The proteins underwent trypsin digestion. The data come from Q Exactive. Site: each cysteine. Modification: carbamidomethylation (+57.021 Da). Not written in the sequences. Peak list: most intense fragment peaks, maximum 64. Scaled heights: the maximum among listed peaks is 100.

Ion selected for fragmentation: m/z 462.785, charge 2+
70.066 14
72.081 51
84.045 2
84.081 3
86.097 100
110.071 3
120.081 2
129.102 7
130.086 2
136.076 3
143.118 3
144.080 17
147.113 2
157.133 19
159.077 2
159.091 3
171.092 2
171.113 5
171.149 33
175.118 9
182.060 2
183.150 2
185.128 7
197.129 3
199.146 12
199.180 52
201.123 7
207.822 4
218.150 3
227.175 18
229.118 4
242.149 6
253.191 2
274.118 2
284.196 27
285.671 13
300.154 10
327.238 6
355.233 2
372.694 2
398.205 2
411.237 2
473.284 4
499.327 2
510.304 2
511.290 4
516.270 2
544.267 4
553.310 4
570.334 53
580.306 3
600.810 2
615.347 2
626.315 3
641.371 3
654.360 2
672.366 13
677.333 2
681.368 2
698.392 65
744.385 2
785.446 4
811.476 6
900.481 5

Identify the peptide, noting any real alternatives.
LLGAPGAGLR (near certain)

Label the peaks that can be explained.
  86.097 immonium L/I
  698.392 y8
  570.334 y6
  199.180 a2
  284.196 b3
  227.175 b2
  70.066 immonium P
  285.671 y6++
  175.118 y1
  327.238 a4
  242.149 internal LGA
  811.476 y9
  171.113 internal LG
  553.310 y6-NH3
  473.284 y5
  641.371 y7
  143.118 internal LG-CO
  681.368 y8-NH3
  355.233 b4

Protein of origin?
Acyl-CoA dehydrogenase domain-containing protein (RAM_43275, A0A9R0P6I2), residues 222 to 231.

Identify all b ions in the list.
b2, b3 and b4.